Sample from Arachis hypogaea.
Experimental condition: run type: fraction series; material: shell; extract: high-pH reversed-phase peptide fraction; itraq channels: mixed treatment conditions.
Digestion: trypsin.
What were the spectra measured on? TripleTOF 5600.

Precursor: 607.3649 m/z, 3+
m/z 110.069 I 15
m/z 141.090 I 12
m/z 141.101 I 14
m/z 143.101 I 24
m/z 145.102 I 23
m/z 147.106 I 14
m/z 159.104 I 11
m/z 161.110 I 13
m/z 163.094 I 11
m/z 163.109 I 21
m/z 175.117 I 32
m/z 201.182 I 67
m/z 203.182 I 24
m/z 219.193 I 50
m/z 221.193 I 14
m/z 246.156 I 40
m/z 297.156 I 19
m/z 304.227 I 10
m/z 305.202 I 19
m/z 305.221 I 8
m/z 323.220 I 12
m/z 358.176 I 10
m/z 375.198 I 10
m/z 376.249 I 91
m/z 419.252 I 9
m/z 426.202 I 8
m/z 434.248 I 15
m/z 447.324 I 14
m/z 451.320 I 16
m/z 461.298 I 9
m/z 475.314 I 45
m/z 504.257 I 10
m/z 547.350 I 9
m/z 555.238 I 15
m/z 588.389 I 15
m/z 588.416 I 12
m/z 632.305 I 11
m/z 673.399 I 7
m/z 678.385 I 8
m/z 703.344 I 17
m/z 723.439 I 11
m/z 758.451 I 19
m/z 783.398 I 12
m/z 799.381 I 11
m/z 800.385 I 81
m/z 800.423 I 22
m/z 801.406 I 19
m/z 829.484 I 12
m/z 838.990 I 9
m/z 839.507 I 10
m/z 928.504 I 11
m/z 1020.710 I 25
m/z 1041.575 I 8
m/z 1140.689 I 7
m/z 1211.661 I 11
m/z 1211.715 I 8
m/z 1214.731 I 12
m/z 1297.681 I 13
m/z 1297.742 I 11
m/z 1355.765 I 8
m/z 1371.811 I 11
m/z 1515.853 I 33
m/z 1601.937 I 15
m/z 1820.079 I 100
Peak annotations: 175.117 (y1 +R), 246.156 (y2 +A), 375.198 (y3 +E), 632.305 (y5 +QE), 703.344 (y6 +A), 800.385 (y7 +P), 673.399 (y9^2+ +LK[iTRAQ8plex]), 376.249 (b1 +[iTRAQ8plex]-A), 475.314 (b2 +V), 1020.710 (b4 +LK[iTRAQ8plex]), 723.439 (b8^2+), 358.176 (y3-NH3), 447.324 (a2), 1820.079 (p), 297.156 (internal-PAQ), 555.238 (internal-PAQEE)
Matches:
* [iTRAQ8plex]-AVLK[iTRAQ8plex]PAQEEAR (0.99)
Chemical formula: C66[13C]14H138N22[15N]2O23; Monoisotopic mass: 1819.0777 Da; Explained intensity: 42%; Bonds covered: 8 of 10; Residues the ladder does not order: L3-K4, Q7-E8